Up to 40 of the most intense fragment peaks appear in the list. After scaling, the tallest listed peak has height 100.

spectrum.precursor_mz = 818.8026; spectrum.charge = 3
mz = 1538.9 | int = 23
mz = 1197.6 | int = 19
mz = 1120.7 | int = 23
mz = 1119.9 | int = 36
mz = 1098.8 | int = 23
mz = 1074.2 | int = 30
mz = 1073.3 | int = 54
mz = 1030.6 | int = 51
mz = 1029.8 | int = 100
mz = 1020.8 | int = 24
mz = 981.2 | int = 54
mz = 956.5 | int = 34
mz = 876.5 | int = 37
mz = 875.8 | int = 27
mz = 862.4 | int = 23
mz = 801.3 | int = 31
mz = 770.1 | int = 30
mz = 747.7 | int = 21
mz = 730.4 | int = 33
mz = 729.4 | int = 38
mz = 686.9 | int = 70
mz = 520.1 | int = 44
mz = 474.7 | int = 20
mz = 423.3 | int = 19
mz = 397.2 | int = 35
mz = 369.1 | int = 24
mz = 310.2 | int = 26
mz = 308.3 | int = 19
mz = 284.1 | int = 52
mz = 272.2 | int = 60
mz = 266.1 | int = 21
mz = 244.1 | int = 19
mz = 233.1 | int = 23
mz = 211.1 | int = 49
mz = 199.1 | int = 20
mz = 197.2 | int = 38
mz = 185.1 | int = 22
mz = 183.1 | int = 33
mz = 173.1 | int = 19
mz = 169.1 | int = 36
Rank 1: IPVSPPLPDPEDLKNLPSSVLVK - very likely
Mods: none
Calculated mass: 2453.3781 Da
Mass error: +3.2 ppm
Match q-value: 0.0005
Neutral mass: 2453.386 Da
Peak annotations:
mz = 1538.9 | int = 23 | ann = y14
mz = 1197.6 | int = 19 | ann = y11
mz = 1120.7 | int = 23 | ann = ?
mz = 1119.9 | int = 36 | ann = ?
mz = 1098.8 | int = 23 | ann = ?
mz = 1074.2 | int = 30 | ann = ?
mz = 1073.3 | int = 54 | ann = y20^2+
mz = 1030.6 | int = 51 | ann = ?
mz = 1029.8 | int = 100 | ann = y19^2+
mz = 1020.8 | int = 24 | ann = y19-H2O^2+
mz = 981.2 | int = 54 | ann = y18^2+
mz = 956.5 | int = 34 | ann = y9
mz = 876.5 | int = 37 | ann = ?
mz = 875.8 | int = 27 | ann = y16^2+
mz = 862.4 | int = 23 | ann = ?
mz = 801.3 | int = 31 | ann = b8
mz = 770.1 | int = 30 | ann = y14^2+
mz = 747.7 | int = 21 | ann = ?
mz = 730.4 | int = 33 | ann = ?
mz = 729.4 | int = 38 | ann = y7
mz = 686.9 | int = 70 | ann = y19^3+
mz = 520.1 | int = 44 | ann = ?
mz = 474.7 | int = 20 | ann = ?
mz = 423.3 | int = 19 | ann = ?
mz = 397.2 | int = 35 | ann = b4
mz = 369.1 | int = 24 | ann = ?
mz = 310.2 | int = 26 | ann = b3
mz = 308.3 | int = 19 | ann = ?
mz = 284.1 | int = 52 | ann = ?
mz = 272.2 | int = 60 | ann = ?
mz = 266.1 | int = 21 | ann = ?
mz = 244.1 | int = 19 | ann = ?
mz = 233.1 | int = 23 | ann = ?
mz = 211.1 | int = 49 | ann = b2
mz = 199.1 | int = 20 | ann = b4^2+
mz = 197.2 | int = 38 | ann = ?
mz = 185.1 | int = 22 | ann = ?
mz = 183.1 | int = 33 | ann = a2
mz = 173.1 | int = 19 | ann = ?
mz = 169.1 | int = 36 | ann = ?

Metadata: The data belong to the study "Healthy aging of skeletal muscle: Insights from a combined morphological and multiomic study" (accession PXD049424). The sample comes from Homo sapiens. The sample: material: skeletal muscle biopsy; clinical group: healthy (no neuromuscular disorder); extract: whole tissue protein lysate, tryptic digest. Proteins were digested with trypsin. Instrument and fragmentation method: Orbitrap Fusion Lumos, HCD. Fragment masses are of low resolution, good to about 0.5 m/z.